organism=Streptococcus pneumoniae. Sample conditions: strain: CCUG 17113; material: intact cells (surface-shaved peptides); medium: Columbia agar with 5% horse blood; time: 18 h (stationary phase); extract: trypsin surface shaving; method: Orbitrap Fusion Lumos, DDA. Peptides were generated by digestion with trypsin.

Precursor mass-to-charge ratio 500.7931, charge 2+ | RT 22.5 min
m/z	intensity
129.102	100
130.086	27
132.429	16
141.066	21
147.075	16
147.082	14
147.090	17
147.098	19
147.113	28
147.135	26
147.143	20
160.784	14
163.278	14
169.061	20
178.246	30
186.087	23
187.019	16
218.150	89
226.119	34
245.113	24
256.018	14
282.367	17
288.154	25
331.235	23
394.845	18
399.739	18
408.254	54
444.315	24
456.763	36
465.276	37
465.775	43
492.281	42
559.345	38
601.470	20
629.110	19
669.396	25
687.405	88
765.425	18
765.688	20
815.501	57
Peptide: ANKQDLIAK
How sure: near certain, 99%
Modifications: none
Monoisotopic mass: 999.5713 Da
Intensity explained: 66%
Neutral mass: 999.572 Da
Stretches of unproven order: none
Fragment assignments: 129.102 -> y1-H2O; 218.150 -> y2; 687.405 -> y6; 815.501 -> y7; 408.254 -> y7++; 465.775 -> y8++ 13C; 492.281 -> prec-NH3++; 559.345 -> y5; 465.276 -> y8++; 456.763 -> y8-NH3++; 147.113 -> y1; 130.086 -> y1-NH3; 669.396 -> y6-H2O; 444.315 -> y4; 186.087 -> b2; 331.235 -> y3; 169.061 -> b2-NH3; 765.425 -> b7-H2O; 399.739 -> y7-NH3++